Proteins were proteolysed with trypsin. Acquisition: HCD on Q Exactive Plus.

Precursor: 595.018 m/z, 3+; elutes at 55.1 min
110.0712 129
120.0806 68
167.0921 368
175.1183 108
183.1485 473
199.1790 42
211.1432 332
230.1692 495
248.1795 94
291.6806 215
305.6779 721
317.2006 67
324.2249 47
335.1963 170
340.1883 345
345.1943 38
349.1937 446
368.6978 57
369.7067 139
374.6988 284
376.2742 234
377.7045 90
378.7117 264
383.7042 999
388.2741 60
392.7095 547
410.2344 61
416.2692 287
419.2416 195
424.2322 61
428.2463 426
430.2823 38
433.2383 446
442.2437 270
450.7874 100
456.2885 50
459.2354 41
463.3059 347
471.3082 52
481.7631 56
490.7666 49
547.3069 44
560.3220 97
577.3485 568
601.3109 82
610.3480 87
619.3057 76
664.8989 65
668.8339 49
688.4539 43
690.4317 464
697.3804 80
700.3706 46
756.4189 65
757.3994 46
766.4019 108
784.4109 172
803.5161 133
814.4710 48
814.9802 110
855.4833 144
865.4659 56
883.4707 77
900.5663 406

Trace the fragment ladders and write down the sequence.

A precursor at m/z 595.018 with charge 3+ means a neutral mass of 1782.032 Da.

In the y series, reading runs from the C-terminus and begins at water plus a proton (19.018):
y1 376.2742: +357.2564 = K(+229.16)
y2 463.3059: +87.0317 = S
y3 577.3485: +114.0426 = N
y4 690.4317: +113.0832 = L/I
y5 803.5161: +113.0844 = L/I
y6 900.5663: +97.0502 = P
From the final y ion to the whole peptide (MH+): 882.47 = residues not identified by this step

b ladder (N-terminus first), start = proton (1.007):
b1 317.2006: +316.1933 = S with the terminal +229.16
b2 416.2692: +99.0686 = V
b3 610.3480: +194.0788 = H(+57.02)
b4 697.3804: +87.0324 = S
b5 784.4109: +87.0305 = S

Given the precursor mass, the b ion at 784.4109 and the y ion at 900.5663 break bonds that are 99.07 apart: V

The spectrum matches [+229.1629]-SVH[+57.0215]SSVPLLNSK[+229.1629], whose calculated mass is 1782.041 Da. Telling L from I takes more than these masses.

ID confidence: 0.90
Fragment assignments: y1 at 376.2742; y2 at 463.3059; y3 at 577.3485; y4 at 690.4317; y5 at 803.5161; y6 at 900.5663; y6^2 at 450.7874; b1 at 317.2006; b2 at 416.2692; b3 at 610.3480; b3^2 at 305.6779; b4 at 697.3804; b4^2 at 349.1937; b5 at 784.4109; b5^2 at 392.7095; b6^2 at 442.2437; b7^2 at 490.7666; b8^2 at 547.3069; y3-17 at 560.3220; b4-18^2 at 340.1883; b5-18 at 766.4019; b5-18^2 at 383.7042; b6-18 at 865.4659; b6-18^2 at 433.2383; b7-18^2 at 481.7631; a2 at 388.2741; a5 at 756.4189; internal PL-28 at 183.1485; internal PL at 211.1432; internal PLL at 324.2249; internal LLNS at 428.2463; imm H at 110.0712; cleaved tag at 230.1692